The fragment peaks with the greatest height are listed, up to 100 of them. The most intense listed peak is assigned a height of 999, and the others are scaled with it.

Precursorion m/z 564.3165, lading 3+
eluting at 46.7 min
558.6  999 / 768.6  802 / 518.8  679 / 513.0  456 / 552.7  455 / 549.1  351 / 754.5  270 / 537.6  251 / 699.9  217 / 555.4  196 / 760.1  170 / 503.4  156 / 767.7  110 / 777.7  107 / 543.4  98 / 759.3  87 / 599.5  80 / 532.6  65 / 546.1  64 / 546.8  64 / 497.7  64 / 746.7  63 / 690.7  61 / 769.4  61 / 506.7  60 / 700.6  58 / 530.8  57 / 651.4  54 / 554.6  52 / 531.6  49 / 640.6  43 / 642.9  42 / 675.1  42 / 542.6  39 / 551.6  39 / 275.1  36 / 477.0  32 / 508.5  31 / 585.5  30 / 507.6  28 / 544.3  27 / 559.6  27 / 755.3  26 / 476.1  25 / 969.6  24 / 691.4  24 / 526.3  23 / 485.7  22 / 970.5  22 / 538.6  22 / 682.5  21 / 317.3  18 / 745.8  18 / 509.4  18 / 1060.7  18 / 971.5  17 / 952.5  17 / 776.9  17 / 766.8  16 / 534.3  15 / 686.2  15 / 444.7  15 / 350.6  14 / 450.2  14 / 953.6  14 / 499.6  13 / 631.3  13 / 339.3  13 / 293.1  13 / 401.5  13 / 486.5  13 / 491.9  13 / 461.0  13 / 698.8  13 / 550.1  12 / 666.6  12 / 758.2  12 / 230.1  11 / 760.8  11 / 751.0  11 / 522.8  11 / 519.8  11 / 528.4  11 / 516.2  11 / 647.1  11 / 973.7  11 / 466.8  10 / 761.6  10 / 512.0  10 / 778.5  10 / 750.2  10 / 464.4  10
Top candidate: (tmt)-IK(tmt)TSTAHSNHH
Certainty: confident, 99%
Elemental formula: C67[13C]8H121N21[15N]2O21 | Monoisotopic mass: 1689.9316 Da | Intensity explained: 38% | Bond coverage: 7 of 10 | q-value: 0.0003 | Source protein: Choline/ethanolaminephosphotransferase 1 (Cept1, Q6AXM5) | Precursor neutral mass: 1689.928 Da
Ion assignments:
y(10)++	675.1
b(2)	700.6
b(6)++	530.8
b(7)++	599.5
b(8)++	642.9
b(9)++	699.9
b(10)++	768.6
b(10)+++	513.0
y(2)-H2O	275.1
y(4)-H2O	476.1
b(2)-H2O	682.5
precursor-H2O+++	558.6

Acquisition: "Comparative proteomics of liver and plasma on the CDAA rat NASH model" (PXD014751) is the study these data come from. This sample is of Rattus norvegicus origin. Sample conditions: strain: Han Wistar (RjHan:WI); time: 12 weeks on diet; diet: CDAA and CSAA animals mixed in one TMT plex. The proteins were cleaved with trypsin. How were the spectra acquired? On Orbitrap Fusion Lumos, using CID. Expect fragment mass errors of up to 0.5 m/z.